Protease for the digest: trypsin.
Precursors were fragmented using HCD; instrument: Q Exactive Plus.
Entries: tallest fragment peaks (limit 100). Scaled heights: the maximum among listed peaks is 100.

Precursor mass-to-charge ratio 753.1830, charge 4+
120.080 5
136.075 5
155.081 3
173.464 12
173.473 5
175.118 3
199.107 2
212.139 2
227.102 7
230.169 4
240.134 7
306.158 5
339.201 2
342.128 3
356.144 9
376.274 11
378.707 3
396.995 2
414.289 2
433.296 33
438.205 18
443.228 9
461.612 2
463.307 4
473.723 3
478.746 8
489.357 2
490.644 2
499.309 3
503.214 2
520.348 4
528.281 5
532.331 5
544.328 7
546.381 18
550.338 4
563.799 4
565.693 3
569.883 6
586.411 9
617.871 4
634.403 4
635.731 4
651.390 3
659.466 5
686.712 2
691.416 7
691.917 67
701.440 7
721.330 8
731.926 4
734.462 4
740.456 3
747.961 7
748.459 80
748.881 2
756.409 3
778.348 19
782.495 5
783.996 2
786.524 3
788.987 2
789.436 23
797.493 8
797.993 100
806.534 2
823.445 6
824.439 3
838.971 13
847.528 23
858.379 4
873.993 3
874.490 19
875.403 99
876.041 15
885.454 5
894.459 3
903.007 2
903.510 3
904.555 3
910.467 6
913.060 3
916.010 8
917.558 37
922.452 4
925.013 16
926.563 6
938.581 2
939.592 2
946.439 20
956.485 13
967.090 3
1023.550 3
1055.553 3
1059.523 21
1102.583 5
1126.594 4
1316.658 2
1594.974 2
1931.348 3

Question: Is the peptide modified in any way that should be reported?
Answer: Yes - a TMT 6/10/11-plex tag on the N-terminus and a TMT 6/10/11-plex tag on K2.

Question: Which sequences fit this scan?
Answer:
1. (+229.16)-IK(+229.16)PELVEDIVVGTVLAPGGGATEMR, 99%

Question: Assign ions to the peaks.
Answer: 797.99 b(10)^2+, 875.40 y(9), 748.46 b(9)^2+, 691.92 b(8)^2+, 917.56 b(13)-H2O^2+, 847.53 b(11)^2+, 1059.52 y(11), 946.44 y(10), 778.35 y(8), 438.21 y(9)^2+, 876.04 b(12)^2+, 721.33 y(7), 227.10 int(PE), 569.88 b(6)^2+, 926.56 b(13)^2+, 306.16 y(2), 520.35 b(5)^2+, 230.17 intact tag, 634.40 b(7)^2+, 858.38 y(9)-NH3, 967.09 b(14)-H2O^2+, 175.12 y(1), 473.72 y(10)^2+, 155.08 int(PG), 1316.66 y(14), 199.11 int(PE-CO), 1594.97 b(10), 339.20 int(LAPG), 788.99 b(10)-H2O^2+

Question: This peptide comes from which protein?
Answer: acetyl-CoA C-acyltransferase (CTHT_0042470, G0SAJ1, Chaetomium thermophilum), residues 74 to 98.